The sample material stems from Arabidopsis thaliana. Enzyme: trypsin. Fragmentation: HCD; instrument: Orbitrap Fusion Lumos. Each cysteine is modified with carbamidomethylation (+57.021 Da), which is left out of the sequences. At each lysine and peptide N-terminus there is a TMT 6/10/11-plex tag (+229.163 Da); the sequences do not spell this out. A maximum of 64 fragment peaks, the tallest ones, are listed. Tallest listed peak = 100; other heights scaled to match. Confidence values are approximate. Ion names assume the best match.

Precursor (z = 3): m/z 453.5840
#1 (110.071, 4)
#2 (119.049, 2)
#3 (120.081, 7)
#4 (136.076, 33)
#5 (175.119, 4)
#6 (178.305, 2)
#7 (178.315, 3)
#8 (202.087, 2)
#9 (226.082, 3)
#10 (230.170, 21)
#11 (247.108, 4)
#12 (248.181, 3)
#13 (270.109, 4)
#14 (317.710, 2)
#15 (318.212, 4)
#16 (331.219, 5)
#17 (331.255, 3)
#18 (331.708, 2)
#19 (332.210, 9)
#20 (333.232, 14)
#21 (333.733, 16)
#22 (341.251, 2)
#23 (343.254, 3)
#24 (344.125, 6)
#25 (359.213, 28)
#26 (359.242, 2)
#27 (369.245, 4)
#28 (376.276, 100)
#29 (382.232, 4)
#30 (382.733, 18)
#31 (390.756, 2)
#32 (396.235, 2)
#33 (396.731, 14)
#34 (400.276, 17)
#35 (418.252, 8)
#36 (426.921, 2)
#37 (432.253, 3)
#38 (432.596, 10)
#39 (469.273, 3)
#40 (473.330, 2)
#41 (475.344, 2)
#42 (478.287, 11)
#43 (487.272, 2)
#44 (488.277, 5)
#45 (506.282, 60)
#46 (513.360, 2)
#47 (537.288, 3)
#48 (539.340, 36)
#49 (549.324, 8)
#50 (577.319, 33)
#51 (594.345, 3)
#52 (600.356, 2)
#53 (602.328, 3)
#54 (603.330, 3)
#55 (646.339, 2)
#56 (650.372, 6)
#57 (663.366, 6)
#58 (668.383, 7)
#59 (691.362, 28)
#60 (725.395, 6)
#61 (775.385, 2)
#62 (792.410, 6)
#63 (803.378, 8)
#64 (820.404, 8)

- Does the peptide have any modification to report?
  None to report.

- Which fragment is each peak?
  376.276 is y1, 506.282 is b2, 539.340 is y2, 136.076 is immonium Y, 577.319 is b3, 691.362 is b4, 359.213 is b1, 230.170 is whole tag, 478.287 is a2, 803.378 is b5-NH3, 820.404 is b5, 549.324 is a3, 120.081 is immonium F, 668.383 is y3, 650.372 is y3-H2O, 663.366 is a4, 792.410 is a5, 331.219 is a1

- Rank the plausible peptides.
  1. EFANEYK - almost certain, 99%

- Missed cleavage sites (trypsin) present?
  None present.